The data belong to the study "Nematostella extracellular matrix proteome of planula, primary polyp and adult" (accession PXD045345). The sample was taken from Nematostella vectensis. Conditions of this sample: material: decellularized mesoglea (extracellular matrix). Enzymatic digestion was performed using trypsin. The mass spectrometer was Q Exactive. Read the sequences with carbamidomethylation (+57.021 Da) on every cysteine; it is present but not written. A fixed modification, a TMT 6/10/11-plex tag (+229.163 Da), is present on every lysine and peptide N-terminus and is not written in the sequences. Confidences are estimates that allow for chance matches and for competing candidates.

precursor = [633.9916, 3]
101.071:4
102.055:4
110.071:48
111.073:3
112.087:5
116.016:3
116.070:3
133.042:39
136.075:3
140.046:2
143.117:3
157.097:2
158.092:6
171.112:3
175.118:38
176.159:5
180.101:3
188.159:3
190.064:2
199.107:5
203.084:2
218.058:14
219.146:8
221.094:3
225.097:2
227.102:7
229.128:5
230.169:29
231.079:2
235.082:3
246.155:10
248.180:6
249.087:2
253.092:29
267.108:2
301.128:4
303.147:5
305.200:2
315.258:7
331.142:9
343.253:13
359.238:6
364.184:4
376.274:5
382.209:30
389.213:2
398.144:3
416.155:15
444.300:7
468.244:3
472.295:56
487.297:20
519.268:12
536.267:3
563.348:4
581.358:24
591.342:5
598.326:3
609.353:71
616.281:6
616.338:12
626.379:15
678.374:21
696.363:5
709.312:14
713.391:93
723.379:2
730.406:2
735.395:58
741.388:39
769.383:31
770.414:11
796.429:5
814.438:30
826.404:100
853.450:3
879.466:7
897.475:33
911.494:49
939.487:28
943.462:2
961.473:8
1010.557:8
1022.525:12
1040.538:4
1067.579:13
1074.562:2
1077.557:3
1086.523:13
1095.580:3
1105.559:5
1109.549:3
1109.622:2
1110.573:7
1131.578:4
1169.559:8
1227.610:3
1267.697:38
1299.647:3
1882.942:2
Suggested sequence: IEHCGLM[Oxidation]TPEQIAR (99%)
Chemical formula: C77[13C]4H135N22[15N]O25S2
Theoretical neutral mass: 1898.9545 Da
Precursor error: -0.8 ppm
Intensity explained: 72%
Cleavages seen: 13 of 13
Observed mass: 1898.953 Da
Stretches of unproven order: none
Fragment annotation:
Q immonium 101.071
E immonium 102.055
H immonium 110.071
H immonium iso1 111.073
R-NH3 immonium 112.087
C(cam) immonium 133.042
internal GL-CO 143.117
y1-NH3+ 158.092
internal GL 171.112
y1+ 175.118
internal CG-CO 190.064
internal TP 199.107
internal CG 218.058
internal M[Oxidation]T-CO 221.094
internal PE 227.102
y2-NH3+ 229.128
intact tag 230.169
internal M[Oxidation]T-H2O 231.079
y2+ 246.155
internal M[Oxidation]T 249.087
internal EH 267.108
a1+ 315.258
internal CGL 331.142
b1+ 343.253
y3+ 359.238
a2+ 444.300
internal PEQI 468.244
b2+ 472.295
y4+ 487.297
a3+ 581.358
b3-H2O+ 591.342
y5-H2O+ 598.326
b3+ 609.353
y5+ 616.338
y6-NH3+ 696.363
y6+ 713.391
a4+ 741.388
b4+ 769.383
y7-H2O+ 796.429
y7+ 814.438
b5+ 826.404
y8-CH4SO+ 897.475
a6+ 911.494
b6+ 939.487
y8-H2O+ 943.462
y8+ 961.473
y9-CH4SO+ 1010.557
b7-CH4SO+ 1022.525
y10-CH4SO+ 1067.579
y9+ 1074.562
b7+ 1086.523
y10+ 1131.578
b8-H2O+ 1169.559
y11-CH4SO+ 1227.610